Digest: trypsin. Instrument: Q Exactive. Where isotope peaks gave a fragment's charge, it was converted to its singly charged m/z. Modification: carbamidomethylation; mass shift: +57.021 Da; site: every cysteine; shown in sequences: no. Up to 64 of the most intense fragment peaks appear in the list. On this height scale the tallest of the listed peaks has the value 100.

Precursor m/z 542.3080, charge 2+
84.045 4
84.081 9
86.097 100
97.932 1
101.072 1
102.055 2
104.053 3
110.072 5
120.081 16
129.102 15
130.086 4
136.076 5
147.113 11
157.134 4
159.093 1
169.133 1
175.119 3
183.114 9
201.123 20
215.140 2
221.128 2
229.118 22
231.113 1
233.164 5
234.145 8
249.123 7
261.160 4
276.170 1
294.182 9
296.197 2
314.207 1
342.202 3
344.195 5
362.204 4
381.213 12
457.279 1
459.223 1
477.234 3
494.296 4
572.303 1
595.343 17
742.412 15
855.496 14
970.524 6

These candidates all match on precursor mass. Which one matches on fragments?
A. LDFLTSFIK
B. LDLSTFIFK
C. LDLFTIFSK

LDLFTIFSK, candidate C.

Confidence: 0.99
Explained peaks: 84.08 is K-NH3 immonium; 86.10 is L/I immonium; 120.08 is F immonium; 129.10 is y1-H2O; 130.09 is y1-NH3; 147.11 is y1; 201.12 is a2; 215.14 is internal TI; 221.13 is internal FT-CO; 229.12 is b2; 231.11 is internal FT-H2O; 233.16 is internal LF-CO; 234.15 is y2; 249.12 is internal FT; 261.16 is internal LF; 314.21 is a3; 342.20 is b3; 381.21 is y3; 477.23 is internal DLFT; 494.30 is y4; 572.30 is b5-H2O; 595.34 is y5; 742.41 is y6; 855.50 is y7; 970.52 is y8